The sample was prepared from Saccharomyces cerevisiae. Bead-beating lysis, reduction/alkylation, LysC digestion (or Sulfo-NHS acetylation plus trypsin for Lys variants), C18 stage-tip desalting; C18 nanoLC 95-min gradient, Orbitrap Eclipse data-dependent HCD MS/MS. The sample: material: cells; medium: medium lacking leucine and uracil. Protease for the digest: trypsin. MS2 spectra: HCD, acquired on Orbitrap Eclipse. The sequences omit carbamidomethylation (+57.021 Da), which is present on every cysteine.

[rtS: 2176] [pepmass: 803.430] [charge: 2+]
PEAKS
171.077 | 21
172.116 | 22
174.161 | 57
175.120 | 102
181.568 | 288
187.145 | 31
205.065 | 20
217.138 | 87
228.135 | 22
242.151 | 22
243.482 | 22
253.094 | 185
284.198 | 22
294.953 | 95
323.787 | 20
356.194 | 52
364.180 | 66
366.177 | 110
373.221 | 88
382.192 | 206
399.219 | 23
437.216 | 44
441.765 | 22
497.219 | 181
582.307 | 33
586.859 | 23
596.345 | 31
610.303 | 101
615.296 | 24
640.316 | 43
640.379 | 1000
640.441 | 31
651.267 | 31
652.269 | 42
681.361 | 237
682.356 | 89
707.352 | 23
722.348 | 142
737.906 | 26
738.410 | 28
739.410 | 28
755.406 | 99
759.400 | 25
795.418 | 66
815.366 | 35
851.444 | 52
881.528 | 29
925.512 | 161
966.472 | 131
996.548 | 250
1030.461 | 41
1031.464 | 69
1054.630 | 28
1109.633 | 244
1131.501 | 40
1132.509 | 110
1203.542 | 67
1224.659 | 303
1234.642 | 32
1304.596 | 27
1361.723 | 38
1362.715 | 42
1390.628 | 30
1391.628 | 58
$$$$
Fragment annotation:
175.12 y1 +R
373.22 y3 +PT
640.38 y5 +PK(+42.01)
755.41 y6 +D
925.51 y7 +K(+42.01)
996.55 y8 +A
1109.63 y9 +L
1224.66 y10 +D
1361.72 y11 +H
681.36 y11^2
737.91 y12^2 +L
382.19 b3 +MLH
497.22 b4 +D
610.30 b5 +L
851.44 b7 +AK(+42.01)
966.47 b8 +D
356.19 y3-17
364.18 b3-18
217.14 a2
582.31 a5
242.15 internal AK(+42.01)
253.09 internal HD
366.18 internal LHD
437.22 internal HDLA
738.41 y12^2 M+1
1362.72 y11 M+1
Suggested sequence: MLHDLAK(+42.01)DPK(+42.01)PTR (highly likely, 90%)
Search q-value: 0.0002
Protein match: Phenylalanine--tRNA ligase alpha subunit (FRS2, P15625)
Location: 339-351
Precursor neutral mass: 1604.845 Da